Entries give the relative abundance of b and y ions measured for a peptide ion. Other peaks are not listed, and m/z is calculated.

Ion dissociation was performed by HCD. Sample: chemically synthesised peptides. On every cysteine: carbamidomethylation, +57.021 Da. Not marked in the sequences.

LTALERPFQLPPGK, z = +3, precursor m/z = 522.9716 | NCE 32
398.24(100) "y4"
676.89(68) "y12(2+)"
215.14(58) "b2"
286.18(50) "b3"
727.41(36) "y13(2+)"
641.37(25) "y11(2+)"
301.19(20) "y3"
584.83(17) "y10(2+)"
1056.58(16) "b9"
585.34(11) "b10(2+)"
147.11(10) "y1"
511.32(6) "y5"
520.31(5) "y9(2+)"
883.50(4) "y8"
204.13(3) "y2"
528.80(3) "b9(2+)"
199.62(1) "y4(2+)"
1168.65(1) "y10"

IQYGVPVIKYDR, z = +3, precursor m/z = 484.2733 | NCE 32
445.76(100) "y7(2+)"
890.51(51) "y7"
694.39(22) "y5"
242.15(15) "b2"
581.30(15) "y4"
175.12(10) "y1"
453.21(10) "y3"
605.33(10) "y10(2+)"
523.80(6) "y9(2+)"
793.46(6) "y6"
1046.60(4) "y9"
347.70(3) "y5(2+)"
397.23(3) "y6(2+)"
495.29(3) "y8(2+)"
290.15(1) "y2"
291.16(1) "y4(2+)"

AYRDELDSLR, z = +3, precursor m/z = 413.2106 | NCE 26
490.26(100) "y4"
635.28(67) "b5"
375.24(50) "y3"
583.79(39) "y9(2+)"
502.26(24) "y8(2+)"
175.12(10) "y1"
603.35(9) "y5"
288.20(8) "y2"
506.24(7) "b4"
748.36(7) "b6"
318.14(6) "b5(2+)"
863.39(3) "b7"
235.11(2) "b2"
245.63(2) "y4(2+)"
253.62(2) "b4(2+)"
302.18(2) "y5(2+)"
391.21(2) "b3"
188.12(1) "y3(2+)"
374.68(1) "b6(2+)"
847.42(1) "y7"

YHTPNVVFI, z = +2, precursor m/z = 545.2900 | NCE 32
279.17(100) "y2"
712.34(79) "b6"
402.18(56) "b3"
811.41(47) "b7"
613.27(34) "b5"
301.13(28) "b2"
132.10(23) "y1"
356.67(10) "b6(2+)"
958.48(8) "b8"
307.14(6) "b5(2+)"

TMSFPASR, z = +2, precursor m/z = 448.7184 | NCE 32
664.34(100) "y6"
430.24(47) "y4"
233.10(16) "b2"
577.31(14) "y5"
564.25(11) "b5"
175.12(9) "y1"
215.62(7) "y4(2+)"
320.13(5) "b3"
333.19(3) "y3"
795.38(3) "y7"

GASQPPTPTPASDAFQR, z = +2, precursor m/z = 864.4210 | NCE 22
692.85(100) "y13(2+)"
1384.69(12) "y13"
1089.53(9) "y10"
1287.63(7) "y12"
639.31(5) "b7"
891.43(5) "y8"
344.16(4) "b4"
800.39(4) "y15(2+)"
441.21(3) "b5"
837.41(2) "b9"
129.07(1) "b2"
175.12(1) "y1"
521.28(1) "y4"
756.88(1) "y14(2+)"